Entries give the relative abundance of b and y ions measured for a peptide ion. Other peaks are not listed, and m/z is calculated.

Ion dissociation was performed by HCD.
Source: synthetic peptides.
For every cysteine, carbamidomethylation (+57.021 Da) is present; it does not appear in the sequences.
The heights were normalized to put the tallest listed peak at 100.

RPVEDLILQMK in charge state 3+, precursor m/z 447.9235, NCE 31
147.1128 / 40 = y_1
254.1611 / 9 = b_2
278.1533 / 21 = y_2
299.1532 / 2 = b_5²⁺
316.6936 / 3 = y_5²⁺
353.2296 / 14 = b_3
355.6952 / 2 = b_6²⁺
406.2119 / 18 = y_3
482.2722 / 12 = b_4
495.2704 / 1 = y_8²⁺
519.2960 / 77 = y_4
597.2991 / 100 = b_5
632.3800 / 31 = y_5
710.3832 / 71 = b_6
745.4641 / 2 = y_6
823.4672 / 10 = b_7
860.4910 / 1 = y_7

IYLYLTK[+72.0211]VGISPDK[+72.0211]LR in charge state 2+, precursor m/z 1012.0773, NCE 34
175.1190 / 26 = y_1
277.1547 / 72 = b_2
288.2030 / 6 = y_2
390.2387 / 27 = b_3
488.3191 / 29 = y_3
553.3021 / 7 = b_4
700.3988 / 19 = y_5
787.4308 / 45 = y_6
900.5149 / 7 = y_7
957.5364 / 100 = y_8
1056.6047 / 60 = y_9
1256.7208 / 27 = y_10
1357.7686 / 40 = y_11
1470.8527 / 18 = y_12
1633.9159 / 7 = y_13

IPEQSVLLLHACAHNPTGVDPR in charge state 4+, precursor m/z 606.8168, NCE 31
175.1190 / 11 = y_1
211.1441 / 2 = b_2
272.1717 / 100 = y_2
322.6718 / 1 = y_6²⁺
340.1867 / 1 = b_3
371.1981 / 2 = y_7²⁺
387.1987 / 1 = y_3
468.2453 / 1 = b_4
496.7491 / 1 = y_9²⁺
523.9451 / 1 = b_14³⁺
543.2885 / 5 = y_5
553.2791 / 1 = y_15³⁺
561.9594 / 3 = b_15³⁺
565.8320 / 2 = b_10²⁺
594.3103 / 1 = b_16³⁺
601.3506 / 5 = b_11²⁺
644.3362 / 1 = y_6
653.0073 / 1 = y_18³⁺
654.3457 / 3 = b_6
695.6935 / 1 = y_19³⁺
716.3309 / 2 = y_13²⁺
716.8845 / 1 = b_13²⁺
718.3651 / 2 = b_20³⁺
741.3890 / 7 = y_7
767.4298 / 3 = b_7
771.0586 / 1 = y_21³⁺
772.8730 / 1 = y_14²⁺
785.4139 / 1 = b_14²⁺
829.4150 / 1 = y_15²⁺
842.4354 / 1 = b_15²⁺
855.4319 / 1 = y_8
880.5139 / 1 = b_8
885.9570 / 1 = y_16²⁺
935.4913 / 1 = y_17²⁺
992.4908 / 1 = y_9
1294.5957 / 1 = y_12
1431.6547 / 1 = y_13
1432.7617 / 1 = b_13

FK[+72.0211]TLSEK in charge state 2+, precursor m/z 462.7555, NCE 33
147.1128 / 48 = y_1
276.1554 / 13 = y_2
348.1918 / 26 = b_2
363.1874 / 71 = y_3
389.2213 / 14 = y_6²⁺
449.2395 / 14 = b_3
476.2715 / 20 = y_4
577.3192 / 100 = y_5
777.4352 / 52 = y_6

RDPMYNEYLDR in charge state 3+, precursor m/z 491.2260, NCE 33
175.1190 / 51 = y_1
272.1353 / 25 = b_2
283.6503 / 2 = y_4²⁺
290.1459 / 20 = y_2
369.1881 / 28 = b_3
403.2299 / 60 = y_3
453.6924 / 2 = b_7²⁺
500.2286 / 100 = b_4
566.2933 / 47 = y_4
663.2919 / 27 = b_5
695.3359 / 20 = y_5
777.3348 / 20 = b_6
809.3788 / 22 = y_6
906.3774 / 13 = b_7
972.4421 / 6 = y_7

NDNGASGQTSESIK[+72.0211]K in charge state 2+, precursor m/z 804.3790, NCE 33
147.1128 / 72 = y_1
230.0771 / 46 = b_2
344.1201 / 15 = b_3
347.2289 / 100 = y_2
401.1415 / 25 = b_4
460.3130 / 17 = y_3
547.3450 / 34 = y_4
676.3876 / 15 = y_5
763.4196 / 26 = y_6
864.4673 / 54 = y_7
1049.5474 / 46 = y_9
1136.5793 / 83 = y_10
1207.6165 / 29 = y_11
1264.6379 / 20 = y_12
1378.6809 / 11 = y_13

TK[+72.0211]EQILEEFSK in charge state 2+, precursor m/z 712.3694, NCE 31
147.1128 / 13 = y_1
234.1448 / 29 = y_2
302.1711 / 100 = b_2
320.1529 / 1 = y_5²⁺
376.6949 / 1 = y_6²⁺
381.2133 / 29 = y_3
393.2238 / 1 = b_6²⁺
431.2137 / 41 = b_3
457.7451 / 1 = b_7²⁺
510.2558 / 30 = y_4
522.2664 / 1 = b_8²⁺
559.2722 / 16 = b_4
561.7875 / 1 = y_9²⁺
639.2985 / 32 = y_5
661.8455 / 5 = y_10²⁺
672.3563 / 9 = b_5
752.3825 / 51 = y_6
785.4404 / 1 = b_6
865.4666 / 29 = y_7
914.4829 / 1 = b_7
993.5251 / 30 = y_8
1043.5255 / 1 = b_8
1122.5677 / 83 = y_9
1322.6838 / 3 = y_10

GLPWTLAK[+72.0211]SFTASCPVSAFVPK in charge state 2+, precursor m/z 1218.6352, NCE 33
147.1128 / 13 = y_1
171.1128 / 2 = b_2
244.1656 / 100 = y_2
268.1656 / 14 = b_3
343.2340 / 17 = y_3
454.2449 / 6 = b_4
490.3024 / 15 = y_4
555.2925 / 19 = b_5
561.3395 / 9 = y_5
648.3715 / 26 = y_6
844.4927 / 31 = y_8
939.5298 / 9 = b_8
1026.5619 / 4 = b_9

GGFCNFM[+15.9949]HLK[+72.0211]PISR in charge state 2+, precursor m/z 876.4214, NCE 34
175.1190 / 28 = y_1
262.1186 / 8 = b_3
262.1510 / 17 = y_2
375.2350 / 3 = y_3
461.7771 / 5 = y_7²⁺
472.2878 / 100 = y_4
672.4039 / 46 = y_5
785.4880 / 34 = y_6
922.5469 / 44 = y_7
1069.5823 / 8 = y_8

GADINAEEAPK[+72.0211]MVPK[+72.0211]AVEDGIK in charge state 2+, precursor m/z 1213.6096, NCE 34
147.1128 / 6 = y_1
244.0928 / 21 = b_3
317.2183 / 9 = y_3
542.2569 / 9 = b_6
561.2878 / 13 = y_5
731.3934 / 14 = y_7
1028.5623 / 100 = y_9
1127.6306 / 22 = y_10
1258.6711 / 11 = y_11
1555.8400 / 44 = y_13

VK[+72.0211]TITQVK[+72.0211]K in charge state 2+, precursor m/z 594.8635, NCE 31
147.1128 / 23 = y_1
300.1918 / 54 = b_2
347.2289 / 27 = y_2
401.2395 / 21 = b_3
446.2973 / 13 = y_3
514.3235 / 4 = b_4
545.3293 / 11 = y_8²⁺
574.3559 / 7 = y_4
615.3712 / 2 = b_5
675.4036 / 30 = y_5
743.4298 / 2 = b_6
788.4876 / 21 = y_6
842.4982 / 1 = b_7
889.5353 / 100 = y_7
1089.6514 / 9 = y_8

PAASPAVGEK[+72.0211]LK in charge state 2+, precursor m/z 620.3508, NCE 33
147.1128 / 83 = y_1
169.0972 / 73 = b_2
240.1343 / 48 = b_3
260.1969 / 59 = y_2
327.1663 / 32 = b_4
457.2713 / 9 = y_8²⁺
460.3130 / 9 = y_3
490.7560 / 5 = b_10²⁺
646.3770 / 25 = y_5
745.4454 / 20 = y_6
816.4825 / 9 = y_7
913.5353 / 100 = y_8
1000.5673 / 35 = y_9
1071.6045 / 39 = y_10
1142.6416 / 20 = y_11

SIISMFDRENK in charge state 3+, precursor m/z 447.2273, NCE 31
131.0815 / 1 = y_2²⁺
147.1128 / 24 = y_1
201.1234 / 85 = b_2
261.1557 / 21 = y_2
331.1668 / 4 = y_5²⁺
401.2395 / 5 = b_4
404.7010 / 16 = y_6²⁺
470.2213 / 22 = y_7²⁺
513.7373 / 73 = y_8²⁺
546.2994 / 14 = y_4
570.2793 / 100 = y_9²⁺
626.8214 / 4 = y_10²⁺
661.3264 / 23 = y_5
679.3484 / 5 = b_6
808.3948 / 36 = y_6
939.4353 / 29 = y_7
1026.4673 / 31 = y_8
1079.5190 / 1 = b_9